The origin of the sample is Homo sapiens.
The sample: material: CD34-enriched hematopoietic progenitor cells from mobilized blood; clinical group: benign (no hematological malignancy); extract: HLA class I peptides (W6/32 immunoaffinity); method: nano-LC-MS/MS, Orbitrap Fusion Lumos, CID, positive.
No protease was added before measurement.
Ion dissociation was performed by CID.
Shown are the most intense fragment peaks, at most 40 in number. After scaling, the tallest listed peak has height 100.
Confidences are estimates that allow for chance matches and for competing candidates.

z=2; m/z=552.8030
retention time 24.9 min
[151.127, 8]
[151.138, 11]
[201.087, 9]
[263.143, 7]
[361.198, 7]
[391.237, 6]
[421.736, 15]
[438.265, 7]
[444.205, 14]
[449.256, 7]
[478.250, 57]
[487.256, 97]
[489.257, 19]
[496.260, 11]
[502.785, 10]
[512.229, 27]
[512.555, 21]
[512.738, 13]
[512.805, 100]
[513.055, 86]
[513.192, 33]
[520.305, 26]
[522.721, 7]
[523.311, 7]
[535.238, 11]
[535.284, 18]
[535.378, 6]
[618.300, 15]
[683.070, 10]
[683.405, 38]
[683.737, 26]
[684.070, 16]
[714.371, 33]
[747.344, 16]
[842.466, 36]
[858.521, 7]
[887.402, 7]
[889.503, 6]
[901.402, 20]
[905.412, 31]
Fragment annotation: 263.143 [y2+ +ML], 391.237 [y3+ +K], 714.371 [b6+], 842.466 [b7+ +K], 421.736 [b7++], 487.256 [b8++ +M], 478.250 [b8-H2O++]
Candidates: {"GRHSLYKML": "90%"}
Modifications: none
Elemental formula: C49H81N15O12S
Monoisotopic mass: 1103.5910 Da
Share of listed intensity explained: 28%
Cleavages seen: 3 of 8
Protein match: Eukaryotic translation initiation factor 3 subunit L (EIF3L, Q9Y262)
Organism: Homo sapiens
Precursor neutral mass: 1103.591 Da
Stretches of unproven order: G1-Y6
Likely also present: AEGTEEGARW (2+), giving 201.087 [b2+], 361.198 [y2+], 489.257 [y4+], 618.300 [y5+], 747.344 [y6+], 901.402 [b9+], 905.412 [y8+]